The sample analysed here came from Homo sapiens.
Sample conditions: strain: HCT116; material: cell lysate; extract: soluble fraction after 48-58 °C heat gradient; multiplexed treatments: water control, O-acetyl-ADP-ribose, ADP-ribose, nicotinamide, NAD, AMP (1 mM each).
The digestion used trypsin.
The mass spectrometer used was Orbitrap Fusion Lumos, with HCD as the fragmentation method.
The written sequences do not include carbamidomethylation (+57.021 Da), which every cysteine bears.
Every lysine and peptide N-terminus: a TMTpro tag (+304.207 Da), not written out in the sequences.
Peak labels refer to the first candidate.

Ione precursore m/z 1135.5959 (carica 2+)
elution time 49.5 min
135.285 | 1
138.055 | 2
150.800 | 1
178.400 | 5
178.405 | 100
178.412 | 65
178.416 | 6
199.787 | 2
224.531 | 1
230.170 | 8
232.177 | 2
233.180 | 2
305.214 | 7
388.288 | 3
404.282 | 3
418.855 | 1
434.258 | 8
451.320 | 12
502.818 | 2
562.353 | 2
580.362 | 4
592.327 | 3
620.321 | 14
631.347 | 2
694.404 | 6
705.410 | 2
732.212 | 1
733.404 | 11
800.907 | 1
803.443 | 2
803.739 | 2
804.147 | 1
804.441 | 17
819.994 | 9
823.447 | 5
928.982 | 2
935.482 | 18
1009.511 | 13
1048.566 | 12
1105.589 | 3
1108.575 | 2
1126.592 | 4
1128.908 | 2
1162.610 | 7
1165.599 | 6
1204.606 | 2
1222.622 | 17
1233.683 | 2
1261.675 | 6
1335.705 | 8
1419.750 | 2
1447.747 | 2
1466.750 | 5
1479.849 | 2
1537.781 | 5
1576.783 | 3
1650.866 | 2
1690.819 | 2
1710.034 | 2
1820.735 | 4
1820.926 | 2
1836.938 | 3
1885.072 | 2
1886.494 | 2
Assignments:
mz,ion
451.32,y1
580.36,y2
694.40,y3
823.45,y4
1009.51,y6
1108.58,y7
1165.60,y8
1222.62,y9
1335.71,y10
1466.75,y11
1537.78,y12
1650.87,y13
1836.94,y15
434.26,b1
620.32,b3
733.40,b4
804.44,b5
935.48,b6
1048.57,b7
1105.59,b8
1162.61,b9
1261.68,b10
1447.75,b12
1576.78,b13
1690.82,b14
562.35,y2-H2O
1204.61,y9-H2O
592.33,a3
705.41,a4
1233.68,a10
1419.75,a12
1126.59,precursor-H2O++
305.21,intact tag
Putative peptide: EGEIAMLGGVGEENEK
Match probability: 99%
Formula: C84[13C]14H162N20[15N]4O34S | Monoisotopic mass: 2269.1757 Da | Mass error: +0.7 ppm | Taxon: Homo sapiens